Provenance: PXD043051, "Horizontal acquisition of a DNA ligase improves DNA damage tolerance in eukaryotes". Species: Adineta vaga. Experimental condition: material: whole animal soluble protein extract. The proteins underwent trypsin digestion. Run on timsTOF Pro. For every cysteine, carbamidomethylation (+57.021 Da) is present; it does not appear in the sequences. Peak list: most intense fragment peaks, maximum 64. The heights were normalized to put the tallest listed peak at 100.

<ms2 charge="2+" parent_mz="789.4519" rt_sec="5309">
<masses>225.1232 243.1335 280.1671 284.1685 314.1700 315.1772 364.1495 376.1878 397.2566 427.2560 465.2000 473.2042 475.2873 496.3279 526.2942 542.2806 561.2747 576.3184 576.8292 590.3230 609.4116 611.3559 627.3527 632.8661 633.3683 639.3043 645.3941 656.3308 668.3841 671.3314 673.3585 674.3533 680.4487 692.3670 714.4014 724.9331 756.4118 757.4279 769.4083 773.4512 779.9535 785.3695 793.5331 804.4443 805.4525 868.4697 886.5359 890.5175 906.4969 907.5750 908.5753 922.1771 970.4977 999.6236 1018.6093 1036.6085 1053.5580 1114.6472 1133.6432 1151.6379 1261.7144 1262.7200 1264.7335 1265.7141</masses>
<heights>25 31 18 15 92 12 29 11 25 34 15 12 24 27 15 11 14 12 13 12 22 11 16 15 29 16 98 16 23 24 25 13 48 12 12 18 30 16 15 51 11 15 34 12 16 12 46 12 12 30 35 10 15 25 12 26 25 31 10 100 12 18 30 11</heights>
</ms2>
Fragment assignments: 284.17 y2 | 397.26 y3 | 496.33 y4 | 609.41 y5 | 680.45 y6 | 793.53 y7 | 907.58 y8 | 1036.61 y9 | 1151.64 y10 | 576.32 y10++ | 1264.73 y11 | 632.87 y11++ | 668.38 y12++ | 724.93 y13++ | 243.13 b2 | 314.17 b3 | 427.26 b4 | 542.28 b5 | 671.33 b6 | 785.37 b7 | 1018.61 y9-H2O | 1133.64 y10-H2O | 225.12 b2-H2O
Candidate: [Acetyl]-SLALDENIALVLHK (confident)
Elemental formula: C71H120N18O22
Theoretical neutral mass: 1576.8825 Da
Precursor error: +4.3 ppm
Measured neutral mass: 1576.889 Da
Looks chimeric with: LTTFDLLQGLNTIK/2 at m/z 788.95, with 475.29 y4 | 645.39 y6 | 773.45 y7 | 886.54 y8 | 999.62 y9 | 1114.65 y10 | 1261.71 y11